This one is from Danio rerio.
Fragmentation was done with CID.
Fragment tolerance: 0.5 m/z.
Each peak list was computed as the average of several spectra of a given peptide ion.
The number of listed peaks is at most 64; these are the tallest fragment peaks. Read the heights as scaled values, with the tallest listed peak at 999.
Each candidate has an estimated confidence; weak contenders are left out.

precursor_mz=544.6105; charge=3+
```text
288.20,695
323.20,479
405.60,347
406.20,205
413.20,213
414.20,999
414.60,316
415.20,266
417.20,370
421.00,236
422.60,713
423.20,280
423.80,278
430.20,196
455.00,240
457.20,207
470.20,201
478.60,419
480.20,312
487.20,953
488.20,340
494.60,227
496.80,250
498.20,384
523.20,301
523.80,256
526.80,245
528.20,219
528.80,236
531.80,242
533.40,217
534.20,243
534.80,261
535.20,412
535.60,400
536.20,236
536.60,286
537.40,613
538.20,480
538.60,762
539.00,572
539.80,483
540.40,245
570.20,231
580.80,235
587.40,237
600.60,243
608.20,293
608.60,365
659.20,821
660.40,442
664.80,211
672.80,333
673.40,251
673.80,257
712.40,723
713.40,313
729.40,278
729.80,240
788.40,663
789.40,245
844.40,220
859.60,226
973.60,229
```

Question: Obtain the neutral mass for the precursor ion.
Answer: In daltons, 1630.810, from (m/z − 1.00728) × 3.

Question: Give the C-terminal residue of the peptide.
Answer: Arginine, R.

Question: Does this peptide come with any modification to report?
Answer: Yes. On the peptide: oxidation on M5.

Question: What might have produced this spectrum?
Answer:
- RNNLM(+15.99)QAEIEELR	firm, 99%

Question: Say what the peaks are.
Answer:
- 288.20: y2
- 323.20: b5++
- 417.20: y3
- 422.60: b7++
- 430.20: y7++
- 470.20: a4
- 480.20: b4-H2O
- 487.20: b8++
- 498.20: b4
- 528.20: y4-H2O
- 534.80: b9-H2O++
- 538.60: precursor-H2O+++
- 608.60: b10++
- 659.20: y5
- 672.80: b11++
- 729.40: b12++ or y12-H2O++
- 788.40: y6
- 789.40: y6 M+1
- 844.40: b7

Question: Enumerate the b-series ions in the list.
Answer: b4, b5, b7, b8, b10 and b11.